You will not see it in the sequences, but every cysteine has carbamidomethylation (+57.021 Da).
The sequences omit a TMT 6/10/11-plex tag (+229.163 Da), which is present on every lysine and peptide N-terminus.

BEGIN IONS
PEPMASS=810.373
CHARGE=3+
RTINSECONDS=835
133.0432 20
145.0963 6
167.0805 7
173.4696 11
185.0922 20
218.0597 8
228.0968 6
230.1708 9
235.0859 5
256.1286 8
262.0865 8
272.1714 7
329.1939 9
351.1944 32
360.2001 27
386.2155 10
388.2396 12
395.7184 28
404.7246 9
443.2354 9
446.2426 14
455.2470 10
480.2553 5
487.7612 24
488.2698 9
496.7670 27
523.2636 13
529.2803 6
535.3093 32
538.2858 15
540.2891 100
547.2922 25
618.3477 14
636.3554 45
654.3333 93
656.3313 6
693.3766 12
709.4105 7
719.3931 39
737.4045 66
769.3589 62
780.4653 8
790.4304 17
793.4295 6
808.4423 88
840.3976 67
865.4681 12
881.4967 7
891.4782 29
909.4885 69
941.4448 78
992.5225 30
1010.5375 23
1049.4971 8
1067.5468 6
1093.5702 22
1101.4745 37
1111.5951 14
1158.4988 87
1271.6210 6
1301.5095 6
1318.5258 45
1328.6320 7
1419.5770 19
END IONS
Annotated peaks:
| m/z | ion |
|---|---|
| 272.17 | y2 |
| 329.19 | y3 |
| 386.22 | y4 |
| 443.24 | y5 |
| 540.29 | y6 |
| 654.33 | y7 |
| 769.36 | y8 |
| 840.40 | y9 |
| 941.44 | y10 |
| 1101.47 | y11 |
| 1158.50 | y12 |
| 1318.53 | y13 |
| 1419.58 | y14 |
| 388.24 | b2 |
| 535.31 | b3 |
| 636.36 | b4 |
| 737.40 | b5 |
| 808.44 | b6 |
| 909.49 | b7 |
| 1010.54 | b8 |
| 1111.60 | b9 |
| 1271.62 | b10 |
| 1328.63 | b11 |
| 523.26 | y6-NH3 |
| 1301.51 | y13-NH3 |
| 618.35 | b4-H2O |
| 719.39 | b5-H2O |
| 790.43 | b6-H2O |
| 891.48 | b7-H2O |
| 992.52 | b8-H2O |
| 1093.57 | b9-H2O |
| 709.41 | a5 |
| 881.50 | a7 |
| 218.06 | internal-CG |
| 262.09 | internal-TC |
| 133.04 | imm. C(cam) |
| 230.17 | tag ion |
Top candidate: SAFTTATTTCGCTADNPGGGPR, 99%
Formula: C95[13C]4H158N29[15N]O37S2
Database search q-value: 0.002
Protein: Chitinase (CHLRE_10g458350v5, A0A2K3DBP7)
Protein's organism: Chlamydomonas reinhardtii

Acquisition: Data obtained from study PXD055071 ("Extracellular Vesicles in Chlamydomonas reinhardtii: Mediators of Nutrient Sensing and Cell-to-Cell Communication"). Sample species: Chlamydomonas reinhardtii. Conditions of this sample: material: extracellular vesicles from culture medium. Digestion was done with trypsin. The mass spectrometer used was Orbitrap Fusion, with HCD as the fragmentation method.